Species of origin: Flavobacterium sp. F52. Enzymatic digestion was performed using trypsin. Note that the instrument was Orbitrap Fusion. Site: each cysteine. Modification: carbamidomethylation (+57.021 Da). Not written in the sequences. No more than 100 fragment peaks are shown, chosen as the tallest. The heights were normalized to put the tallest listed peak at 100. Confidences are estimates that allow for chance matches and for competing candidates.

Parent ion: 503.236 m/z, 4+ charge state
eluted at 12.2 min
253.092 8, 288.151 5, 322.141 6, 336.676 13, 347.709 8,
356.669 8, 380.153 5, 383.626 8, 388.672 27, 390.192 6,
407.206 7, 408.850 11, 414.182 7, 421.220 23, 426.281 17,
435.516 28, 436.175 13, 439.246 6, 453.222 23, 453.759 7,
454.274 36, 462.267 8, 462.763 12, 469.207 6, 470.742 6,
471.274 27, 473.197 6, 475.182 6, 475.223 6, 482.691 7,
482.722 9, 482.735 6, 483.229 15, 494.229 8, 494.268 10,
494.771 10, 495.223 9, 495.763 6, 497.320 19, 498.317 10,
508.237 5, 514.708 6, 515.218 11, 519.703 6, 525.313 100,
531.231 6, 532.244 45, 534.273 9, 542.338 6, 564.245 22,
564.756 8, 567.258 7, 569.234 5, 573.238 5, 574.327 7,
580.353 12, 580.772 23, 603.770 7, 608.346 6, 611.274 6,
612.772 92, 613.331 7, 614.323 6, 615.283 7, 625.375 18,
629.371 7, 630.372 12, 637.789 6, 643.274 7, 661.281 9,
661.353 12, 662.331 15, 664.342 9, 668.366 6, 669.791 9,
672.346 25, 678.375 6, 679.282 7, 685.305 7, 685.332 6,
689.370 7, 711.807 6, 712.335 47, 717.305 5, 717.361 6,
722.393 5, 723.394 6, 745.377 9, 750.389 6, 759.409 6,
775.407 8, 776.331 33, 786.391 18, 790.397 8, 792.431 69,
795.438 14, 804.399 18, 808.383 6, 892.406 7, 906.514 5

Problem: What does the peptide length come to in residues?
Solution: Length: 19 residues.

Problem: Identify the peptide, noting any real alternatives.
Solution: TRPVAM(+15.99)NPVDHPM(+15.99)GGGEGR
Est. probability: 0.99

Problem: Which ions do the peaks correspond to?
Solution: 336.676 b6^2, 356.669 y8-CH4SO^2, 380.153 y8-NH3^2, 388.672 y8^2, 408.850 y12^3, 426.281 a4, 454.274 b4, 475.223 y5, 497.320 a5, 514.708 y10^2, 515.218 y6-NH3, 525.313 b5, 532.244 y6, 564.245 y11^2, 580.772 y12-CH4SO^2, 603.770 y12-H2O^2, 608.346 b6-CH4SO, 612.772 y12^2, 615.283 y7-CH4SO, 637.789 y13-CH4SO^2, 669.791 y13^2, 672.346 b6, 679.282 y7, 712.335 y8-CH4SO, 722.393 b7-CH4SO, 776.331 y8, 786.391 b7

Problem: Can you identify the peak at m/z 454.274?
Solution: m/z 454.274 is b4: the first 4 residues (TRPV), charge 1+.

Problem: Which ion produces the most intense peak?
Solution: m/z 525.313 is b5: the first 5 residues (TRPVA), charge 1+.

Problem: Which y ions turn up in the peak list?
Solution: y5, y6, y7, y8, y10, y11, y12 and y13.